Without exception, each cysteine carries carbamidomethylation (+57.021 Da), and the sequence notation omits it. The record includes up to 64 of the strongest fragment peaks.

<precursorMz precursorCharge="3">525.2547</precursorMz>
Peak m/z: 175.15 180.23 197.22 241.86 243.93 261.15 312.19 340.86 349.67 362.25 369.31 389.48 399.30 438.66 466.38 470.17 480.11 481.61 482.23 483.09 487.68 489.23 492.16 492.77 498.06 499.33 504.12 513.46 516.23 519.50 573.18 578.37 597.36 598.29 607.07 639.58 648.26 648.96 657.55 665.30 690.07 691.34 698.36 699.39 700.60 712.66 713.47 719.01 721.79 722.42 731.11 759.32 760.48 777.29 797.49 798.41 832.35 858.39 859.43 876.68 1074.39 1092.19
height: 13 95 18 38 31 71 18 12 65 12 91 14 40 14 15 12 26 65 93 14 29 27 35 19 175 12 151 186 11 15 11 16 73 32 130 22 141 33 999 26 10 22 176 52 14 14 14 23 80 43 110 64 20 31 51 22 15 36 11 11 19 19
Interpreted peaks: {"369.31": "y3", "482.23": "y4", "241.86": "y4++", "597.36": "y5", "698.36": "y6", "349.67": "y6++", "797.49": "y7", "399.30": "y7++", "492.16": "y8++", "607.07": "y11++", "657.55": "y12++", "731.11": "y13++", "261.15": "b2", "777.29": "b7", "489.23": "b9++", "648.26": "y12-H2O++", "759.32": "b7-H2O", "858.39": "b8-H2O", "691.34": "b13-H2O++", "483.09": "y4 isotope", "598.29": "y5 isotope", "699.39": "y6 isotope", "760.48": "b7-H2O isotope", "798.41": "y7 isotope", "859.43": "b8-H2O isotope"}
Proposed peptide: LM(ox)TGDGWVTDLGHR
Reliability: confident
Theoretical neutral mass: 1572.7355 Da
Precursor mass error: +4.3 ppm
Matched intensity: 65%
Backbone bonds with an ion: 9 of 13
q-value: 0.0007
From protein: Glycoside hydrolase family 128 protein (M408DRAFT_326147, A0A0C3BPP9)
Species: Serendipita vermifera
Residues whose order the peaks leave open: G4-G6, G12-R14

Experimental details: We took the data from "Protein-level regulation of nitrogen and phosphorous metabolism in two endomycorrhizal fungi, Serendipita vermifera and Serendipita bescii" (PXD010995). Organism: Serendipita vermifera MAFF 305830. Sample details: method: 2D LC-MS/MS, LTQ Orbitrap. Proteolytic enzyme: trypsin. Fragment tolerance: 0.5 m/z.